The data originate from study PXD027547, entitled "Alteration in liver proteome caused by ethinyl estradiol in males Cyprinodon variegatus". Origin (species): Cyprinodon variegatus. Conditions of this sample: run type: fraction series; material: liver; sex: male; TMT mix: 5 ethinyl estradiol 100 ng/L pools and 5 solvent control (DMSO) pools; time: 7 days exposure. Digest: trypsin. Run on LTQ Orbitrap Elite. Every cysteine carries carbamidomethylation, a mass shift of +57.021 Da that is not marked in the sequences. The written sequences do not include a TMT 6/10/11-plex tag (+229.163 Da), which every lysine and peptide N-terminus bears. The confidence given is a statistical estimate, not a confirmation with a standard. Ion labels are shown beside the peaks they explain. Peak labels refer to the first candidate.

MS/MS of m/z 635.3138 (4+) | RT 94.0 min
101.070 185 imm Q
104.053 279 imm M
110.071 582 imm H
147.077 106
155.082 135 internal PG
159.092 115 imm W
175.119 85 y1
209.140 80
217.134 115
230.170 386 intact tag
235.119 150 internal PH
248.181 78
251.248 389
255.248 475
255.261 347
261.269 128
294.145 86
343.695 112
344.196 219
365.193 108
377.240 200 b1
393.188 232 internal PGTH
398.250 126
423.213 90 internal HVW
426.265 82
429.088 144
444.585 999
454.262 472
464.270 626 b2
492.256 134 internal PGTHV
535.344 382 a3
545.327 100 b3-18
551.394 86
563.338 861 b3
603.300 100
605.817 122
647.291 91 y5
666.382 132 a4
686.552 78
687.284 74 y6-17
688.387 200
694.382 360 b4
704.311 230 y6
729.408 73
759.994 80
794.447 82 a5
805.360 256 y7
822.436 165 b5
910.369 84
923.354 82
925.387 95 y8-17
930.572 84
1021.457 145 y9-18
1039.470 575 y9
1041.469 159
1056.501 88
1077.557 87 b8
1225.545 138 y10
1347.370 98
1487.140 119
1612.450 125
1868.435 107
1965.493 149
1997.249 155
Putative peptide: FSVMQPGTHVWPHTGPTNCR
Probability correct: 0.99
Mods: only the fixed ones
Elemental formula: C109[13C]4H169N32[15N]O30S2
Calculated monoisotopic mass: 2537.2259 Da
Error: +0.1 ppm
Explained intensity: 54%
Bonds covered: 12 of 19
Neutral mass: 2537.226 Da
Order taken from the database: P6-T8, H9-V10, P12-H13, P16-C19